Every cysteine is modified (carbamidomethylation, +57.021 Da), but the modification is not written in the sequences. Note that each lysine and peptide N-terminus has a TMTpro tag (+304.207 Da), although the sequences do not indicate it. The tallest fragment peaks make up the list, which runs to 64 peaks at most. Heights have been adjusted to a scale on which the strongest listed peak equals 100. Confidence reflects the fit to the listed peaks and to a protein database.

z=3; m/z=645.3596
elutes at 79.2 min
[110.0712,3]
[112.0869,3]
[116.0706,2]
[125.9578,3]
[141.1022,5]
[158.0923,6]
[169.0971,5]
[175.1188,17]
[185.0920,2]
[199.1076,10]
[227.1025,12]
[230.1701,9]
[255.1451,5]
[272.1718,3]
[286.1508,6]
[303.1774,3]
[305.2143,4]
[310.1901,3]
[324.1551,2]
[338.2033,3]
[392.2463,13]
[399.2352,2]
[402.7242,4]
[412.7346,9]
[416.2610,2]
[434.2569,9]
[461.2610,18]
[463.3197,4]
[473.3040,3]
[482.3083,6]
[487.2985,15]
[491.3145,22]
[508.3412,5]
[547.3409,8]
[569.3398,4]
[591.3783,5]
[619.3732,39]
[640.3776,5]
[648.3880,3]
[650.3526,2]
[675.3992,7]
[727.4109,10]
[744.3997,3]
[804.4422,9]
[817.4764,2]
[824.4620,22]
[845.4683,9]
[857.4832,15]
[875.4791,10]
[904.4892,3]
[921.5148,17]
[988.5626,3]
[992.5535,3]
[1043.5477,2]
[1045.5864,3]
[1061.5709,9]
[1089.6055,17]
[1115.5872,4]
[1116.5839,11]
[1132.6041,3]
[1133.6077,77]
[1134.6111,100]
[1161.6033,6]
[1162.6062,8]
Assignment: SVQPEPAPPSASPLPR
Estimated probability: 0.99
Formula: C80[13C]7H141N21[15N]2O26 | Theoretical neutral mass: 1933.0594 Da | Precursor mass error: -1.2 ppm | Bond coverage: 13 of 15 | Species: Homo sapiens | Peptide ends: one end was not made by the enzyme | Order taken from the database: P4-E5, P13-L14
Identified fragments: 175.1188 [y1], 272.1718 [y2], 482.3083 [y4], 569.3398 [y5], 640.3776 [y6], 727.4109 [y7], 824.4620 [y8], 412.7346 [y8^2], 921.5148 [y9], 461.2610 [y9^2], 992.5535 [y10], 1089.6055 [y11], 392.2463 [b1], 491.3145 [b2], 619.3732 [b3], 845.4683 [b5], 158.0923 [y1-17], 255.1451 [y2-17], 904.4892 [y9-17], 473.3040 [b2-18], 463.3197 [a2], 591.3783 [a3], 817.4764 [a5], 324.1551 [int(PEP)], 112.0869 [imm(R-17)], 305.2143 [whole tag]

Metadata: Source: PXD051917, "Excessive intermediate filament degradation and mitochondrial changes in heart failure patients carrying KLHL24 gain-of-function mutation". The sample was taken from Homo sapiens. Protein digestion was performed with trypsin. Precursors were fragmented using HCD; instrument: Orbitrap Exploris 480.